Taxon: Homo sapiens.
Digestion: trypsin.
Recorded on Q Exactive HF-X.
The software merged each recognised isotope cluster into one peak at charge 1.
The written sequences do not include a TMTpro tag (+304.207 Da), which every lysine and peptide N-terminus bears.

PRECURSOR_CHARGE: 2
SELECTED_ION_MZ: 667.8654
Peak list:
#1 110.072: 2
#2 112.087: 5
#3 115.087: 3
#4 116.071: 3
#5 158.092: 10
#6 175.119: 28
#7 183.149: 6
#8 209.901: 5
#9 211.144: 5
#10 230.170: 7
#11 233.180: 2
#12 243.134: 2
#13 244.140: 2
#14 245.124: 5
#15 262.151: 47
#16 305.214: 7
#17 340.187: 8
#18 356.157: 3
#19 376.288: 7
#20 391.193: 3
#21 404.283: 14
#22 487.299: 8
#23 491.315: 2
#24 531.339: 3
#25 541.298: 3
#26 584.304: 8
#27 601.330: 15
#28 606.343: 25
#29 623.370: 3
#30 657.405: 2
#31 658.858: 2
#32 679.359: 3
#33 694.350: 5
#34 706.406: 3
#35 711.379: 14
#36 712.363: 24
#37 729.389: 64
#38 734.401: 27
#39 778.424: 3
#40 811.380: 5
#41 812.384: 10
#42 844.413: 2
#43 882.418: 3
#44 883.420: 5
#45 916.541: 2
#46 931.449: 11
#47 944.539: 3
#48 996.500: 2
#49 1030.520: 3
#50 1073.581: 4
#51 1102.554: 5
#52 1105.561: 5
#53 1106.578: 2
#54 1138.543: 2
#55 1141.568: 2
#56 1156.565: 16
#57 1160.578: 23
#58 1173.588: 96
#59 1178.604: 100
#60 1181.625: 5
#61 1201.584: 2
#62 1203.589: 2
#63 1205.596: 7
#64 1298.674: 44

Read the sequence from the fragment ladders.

The neutral mass calculated from the precursor m/z 667.8654 and charge 2+ is 1333.716 Da.

y ladder (C-terminus first), start = water + proton (19.018):
y1 175.119: +156.101 = R
y2 262.151: +87.032 = S
y3 391.193: +129.042 = E
y5 601.330: +210.137 = a gap, perhaps L/I + P
y6 729.389: +128.059 = Q
y7 844.413: +115.024 = D
y8 931.449: +87.036 = S
From the last y ion to the whole peptide (MH+): 403.27 = V with the terminal +304.21

b series, reading in from the N-terminus, initial value a proton (1.007):
b1 404.283: +403.276 = V with the terminal +304.21
b2 491.315: +87.032 = S
b3 606.343: +115.028 = D
b4 734.401: +128.058 = Q
b6 944.539: +210.138 = a gap, perhaps L/I + P
b7 1073.581: +129.042 = E
How far from the last b ion to MH+ minus water? 243.13 = a gap, perhaps R + S

What the steps support is VSDQ{210.138}ESR; they leave the rest open.

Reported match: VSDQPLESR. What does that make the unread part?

PL weighs 210.137, for the gap of 210.138.
Peptide mass: 1333.716 Da (calculated).

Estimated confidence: almost certain
Peak identities:
R-NH3 immonium 112.087
y(1)-NH3 158.092
y(1) 175.119
int(PL-CO) 183.149
int(PL) 211.144
int(LE) 243.134
y(2)-H2O 244.140
y(2)-NH3 245.124
y(2) 262.151
tag ion 305.214
int(PLE) 340.187
a(1) 376.288
y(3) 391.193
b(1) 404.283
b(2) 491.315
y(5)-NH3 584.304
y(5) 601.330
b(3) 606.343
p-H2O++ 658.858
a(4) 706.406
y(6)-H2O 711.379
y(6)-NH3 712.363
y(6) 729.389
b(4) 734.401
y(7) 844.413
a(6) 916.541
y(8) 931.449
b(6) 944.539
b(7) 1073.581